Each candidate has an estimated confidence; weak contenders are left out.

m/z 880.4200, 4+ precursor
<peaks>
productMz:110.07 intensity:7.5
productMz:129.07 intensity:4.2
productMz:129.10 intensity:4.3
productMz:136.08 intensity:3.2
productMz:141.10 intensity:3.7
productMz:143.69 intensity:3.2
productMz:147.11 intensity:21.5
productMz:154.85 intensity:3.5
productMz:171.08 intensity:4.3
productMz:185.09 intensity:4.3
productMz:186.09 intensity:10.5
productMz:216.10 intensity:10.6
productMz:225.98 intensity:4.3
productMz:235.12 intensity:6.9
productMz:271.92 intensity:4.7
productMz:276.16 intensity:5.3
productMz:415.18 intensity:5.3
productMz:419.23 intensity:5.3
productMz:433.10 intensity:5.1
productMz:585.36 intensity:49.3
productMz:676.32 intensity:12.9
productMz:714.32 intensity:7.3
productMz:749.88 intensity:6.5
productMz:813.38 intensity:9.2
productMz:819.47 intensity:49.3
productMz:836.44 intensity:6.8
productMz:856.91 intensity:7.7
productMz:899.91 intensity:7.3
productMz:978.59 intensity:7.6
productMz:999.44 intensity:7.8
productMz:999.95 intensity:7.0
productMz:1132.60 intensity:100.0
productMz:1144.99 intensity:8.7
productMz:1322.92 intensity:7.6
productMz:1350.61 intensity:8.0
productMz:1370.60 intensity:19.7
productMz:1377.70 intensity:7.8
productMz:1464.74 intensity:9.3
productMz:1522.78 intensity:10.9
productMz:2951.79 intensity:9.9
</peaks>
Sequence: NRGSGFGHNGVDGN[Deamidated]GVGQSQAGSGSTPSEPHPVLEK - 55%; NRGSGFGHN[Deamidated]GVDGNGVGQSQAGSGSTPSEPHPVLEK - 30%
These differ only in where the modification sits.
Source protein: YTH domain-containing family protein 2 (YTHDF2, Q9Y5A9)
Taxon: Homo sapiens
Fragment ions, assuming the first:
<peaks>
productMz:110.07 intensity:7.5 ion:imm(H)
productMz:129.07 intensity:4.2 ion:int. AG
productMz:129.10 intensity:4.3 ion:y1-H2O
productMz:136.08 intensity:3.2 ion:?
productMz:141.10 intensity:3.7 ion:?
productMz:143.69 intensity:3.2 ion:?
productMz:147.11 intensity:21.5 ion:y1
productMz:154.85 intensity:3.5 ion:?
productMz:171.08 intensity:4.3 ion:?
productMz:185.09 intensity:4.3 ion:int. PS
productMz:186.09 intensity:10.5 ion:int. GQ
productMz:216.10 intensity:10.6 ion:int. QS
productMz:225.98 intensity:4.3 ion:?
productMz:235.12 intensity:6.9 ion:int. PH
productMz:271.92 intensity:4.7 ion:?
productMz:276.16 intensity:5.3 ion:y2
productMz:415.18 intensity:5.3 ion:?
productMz:419.23 intensity:5.3 ion:?
productMz:433.10 intensity:5.1 ion:?
productMz:585.36 intensity:49.3 ion:y5
productMz:676.32 intensity:12.9 ion:b7
productMz:714.32 intensity:7.3 ion:b15 2+
productMz:749.88 intensity:6.5 ion:?
productMz:813.38 intensity:9.2 ion:b8
productMz:819.47 intensity:49.3 ion:y7
productMz:836.44 intensity:6.8 ion:?
productMz:856.91 intensity:7.7 ion:?
productMz:899.91 intensity:7.3 ion:b19 2+
productMz:978.59 intensity:7.6 ion:?
productMz:999.44 intensity:7.8 ion:b21 2+
productMz:999.95 intensity:7.0 ion:?
productMz:1132.60 intensity:100.0 ion:y10
productMz:1144.99 intensity:8.7 ion:?
productMz:1322.92 intensity:7.6 ion:?
productMz:1350.61 intensity:8.0 ion:b29 2+
productMz:1370.60 intensity:19.7 ion:b14
productMz:1377.70 intensity:7.8 ion:y13
productMz:1464.74 intensity:9.3 ion:y14
productMz:1522.78 intensity:10.9 ion:?
productMz:2951.79 intensity:9.9 ion:?
</peaks>

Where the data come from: Derived from Homo sapiens. Conditions of this sample: strain: HEK293T; material: cells; method: Q Exactive, data-dependent MS/MS. Digestion was done with trypsin. Method used for fragmentation: HCD.